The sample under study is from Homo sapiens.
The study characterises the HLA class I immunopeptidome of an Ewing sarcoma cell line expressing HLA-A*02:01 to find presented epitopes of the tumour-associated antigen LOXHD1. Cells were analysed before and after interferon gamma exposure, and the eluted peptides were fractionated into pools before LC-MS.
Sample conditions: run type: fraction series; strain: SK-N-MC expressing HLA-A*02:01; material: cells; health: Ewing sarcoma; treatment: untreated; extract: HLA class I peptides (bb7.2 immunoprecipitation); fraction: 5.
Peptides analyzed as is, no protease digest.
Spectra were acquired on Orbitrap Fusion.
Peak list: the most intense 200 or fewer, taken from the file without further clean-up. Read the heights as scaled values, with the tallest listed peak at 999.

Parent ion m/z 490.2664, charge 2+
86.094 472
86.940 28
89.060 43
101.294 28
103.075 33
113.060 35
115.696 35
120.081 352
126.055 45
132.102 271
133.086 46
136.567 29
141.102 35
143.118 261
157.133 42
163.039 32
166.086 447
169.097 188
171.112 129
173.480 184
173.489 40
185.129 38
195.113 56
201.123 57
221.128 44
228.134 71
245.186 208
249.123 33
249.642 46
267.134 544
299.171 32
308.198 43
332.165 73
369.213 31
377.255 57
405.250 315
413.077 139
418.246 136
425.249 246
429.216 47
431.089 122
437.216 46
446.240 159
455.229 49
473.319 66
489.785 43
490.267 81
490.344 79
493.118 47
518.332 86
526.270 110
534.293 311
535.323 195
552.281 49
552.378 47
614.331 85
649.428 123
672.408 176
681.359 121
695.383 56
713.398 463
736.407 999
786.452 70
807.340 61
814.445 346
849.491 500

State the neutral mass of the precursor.
Evaluating 2 × (m/z − 1.00728) gives 978.518 Da.

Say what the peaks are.
* 86.094 = Imm-L/I
* 120.081 = Imm-F
* 141.102 = PA-CO internal
* 143.118 = a2
* 166.086 = y1
* 169.097 = PA internal
* 171.112 = b2
* 201.123 = VT internal
* 228.134 = b3
* 249.123 = y2-H2O
* 267.134 = y2
* 299.171 = b4
* 369.213 = PAVT internal
* 418.246 = a5
* 446.240 = b5
* 490.267 = parent 2+
* 534.293 = y5
* 614.331 = b7
* 681.359 = y6
* 695.383 = b8-H2O
* 713.398 = b8
* 786.452 = a9
* 814.445 = b9

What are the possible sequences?
GLGAFPAVTF (99%)
Another precursor seems to contribute: ALM[+15.9949]PPPLLL [z=2] - y1 132.102, b2 185.129, y2 245.186, b3 332.165, b4 429.216, b5 526.270, y5 552.378, y6 649.428, b7 736.407, b8 849.491